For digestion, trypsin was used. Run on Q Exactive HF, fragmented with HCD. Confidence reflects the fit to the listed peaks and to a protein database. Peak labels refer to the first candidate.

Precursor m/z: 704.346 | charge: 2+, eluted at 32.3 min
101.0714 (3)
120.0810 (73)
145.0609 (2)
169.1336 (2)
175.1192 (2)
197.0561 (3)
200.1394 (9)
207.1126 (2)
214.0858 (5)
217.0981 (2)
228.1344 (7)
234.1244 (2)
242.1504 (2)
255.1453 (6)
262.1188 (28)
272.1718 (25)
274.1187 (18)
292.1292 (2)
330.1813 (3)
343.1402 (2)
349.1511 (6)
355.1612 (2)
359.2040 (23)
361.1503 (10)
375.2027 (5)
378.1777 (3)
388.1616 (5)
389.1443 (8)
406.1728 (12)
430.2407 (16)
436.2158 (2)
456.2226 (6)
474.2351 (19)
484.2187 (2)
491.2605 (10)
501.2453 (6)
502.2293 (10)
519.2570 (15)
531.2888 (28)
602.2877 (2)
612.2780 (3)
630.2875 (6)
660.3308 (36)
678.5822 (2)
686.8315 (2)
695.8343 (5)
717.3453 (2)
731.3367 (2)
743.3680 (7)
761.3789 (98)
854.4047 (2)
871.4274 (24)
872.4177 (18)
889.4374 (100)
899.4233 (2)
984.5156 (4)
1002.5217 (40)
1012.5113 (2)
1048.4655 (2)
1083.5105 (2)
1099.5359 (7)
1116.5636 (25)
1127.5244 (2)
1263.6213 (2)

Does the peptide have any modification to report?
The answer is no.

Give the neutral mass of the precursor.
1406.677 Da. Working: subtract the proton mass 1.00728 from the m/z, then multiply by 2.

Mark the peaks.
{"101.0714": "Q immonium", "120.0810": "F immonium", "145.0609": "b2+", "175.1192": "y1+", "200.1394": "internal NL-CO", "228.1344": "internal NL", "234.1244": "internal FN-CO", "242.1504": "internal LQ", "255.1453": "y2-NH3+", "262.1188": "internal FN", "272.1718": "y2+", "274.1187": "b3-H2O+", "292.1292": "b3+", "349.1511": "internal SFN", "359.2040": "y3+", "375.2027": "internal FNL", "378.1777": "a4+", "388.1616": "b4-H2O+", "389.1443": "b4-NH3+", "406.1728": "b4+", "430.2407": "y4+", "436.2158": "y8-H2O++", "491.2605": "a5+", "501.2453": "b5-H2O+", "502.2293": "b5-NH3+", "519.2570": "b5+", "531.2888": "y5+", "630.2875": "b6-NH3+", "660.3308": "y6+", "695.8343": "prec-NH3++", "731.3367": "b7-NH3+", "743.3680": "y7-H2O+", "761.3789": "y7+", "871.4274": "y8-H2O+", "872.4177": "y8-NH3+", "889.4374": "y8+", "984.5156": "y9-H2O+", "1002.5217": "y9+", "1099.5359": "y10-NH3+", "1116.5636": "y10+"}

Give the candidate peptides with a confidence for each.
{"GSFNLQTETASPR": "secure"}